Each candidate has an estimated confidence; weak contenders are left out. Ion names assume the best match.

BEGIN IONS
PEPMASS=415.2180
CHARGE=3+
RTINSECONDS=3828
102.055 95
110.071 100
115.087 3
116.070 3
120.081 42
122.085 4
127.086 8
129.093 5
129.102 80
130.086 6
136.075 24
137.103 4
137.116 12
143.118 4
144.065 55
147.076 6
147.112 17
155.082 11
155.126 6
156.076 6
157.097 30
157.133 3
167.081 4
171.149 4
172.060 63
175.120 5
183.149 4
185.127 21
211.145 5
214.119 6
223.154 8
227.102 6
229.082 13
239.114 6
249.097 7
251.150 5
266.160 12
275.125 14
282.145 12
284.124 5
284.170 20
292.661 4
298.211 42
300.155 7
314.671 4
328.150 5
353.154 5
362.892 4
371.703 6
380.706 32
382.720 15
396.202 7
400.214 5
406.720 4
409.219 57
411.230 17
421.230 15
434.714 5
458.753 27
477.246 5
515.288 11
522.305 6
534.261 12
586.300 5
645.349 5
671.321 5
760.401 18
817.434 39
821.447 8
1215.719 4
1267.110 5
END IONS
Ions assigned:
imm. E 102.055
imm. H 110.071
int GP-CO 127.086
y1-H2O 129.102
y1-NH3 130.086
a1 144.065
y1 147.112
int GP 155.082
int GV 157.097
b1 172.060
int LH-CO 223.154
int PE 227.102
b2 229.082
int LH 251.150
y2-H2O 266.160
int HH 275.125
int GPE 284.124
y2 284.170
a3 300.155
b3 328.150
y6-H2O++ 371.703
y6++ 380.706
y7-H2O++ 400.214
y7++ 409.219
y3 421.230
y8++ 458.753
int PELH 477.246
y5-H2O 645.349
y6 760.401
y7 817.434
Match: [Acetyl]-EGVVGPELHHK (0.99)
PTMs: acetylation on the N-terminus
Calculated mass: 1242.6357 Da
Precursor error: -2.8 ppm
Matched intensity: 68%
Cleavages seen: 8 of 10
From protein: Plectin (PLEC, Q15149)
Position in protein: 2893-2903
Species: Homo sapiens
Order not fixed by the main ion series: P6-L8

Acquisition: Sample from Homo sapiens. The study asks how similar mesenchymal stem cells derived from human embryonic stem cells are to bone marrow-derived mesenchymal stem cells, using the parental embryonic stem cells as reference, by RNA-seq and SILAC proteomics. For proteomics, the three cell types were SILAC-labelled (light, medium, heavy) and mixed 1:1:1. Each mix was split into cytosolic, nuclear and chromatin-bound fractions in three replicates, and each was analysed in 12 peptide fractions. Conditions of this sample: material: cultured cells; method: SILAC triplex (light, medium, heavy), Q Exactive HCD DDA; mixed cell types: embryonic stem cells, embryonic stem cell-derived MSC, bone marrow-derived MSC; extract: chromatin-bound protein fraction; fraction: 7. The proteins had been digested by trypsin. Peptides were fragmented with HCD.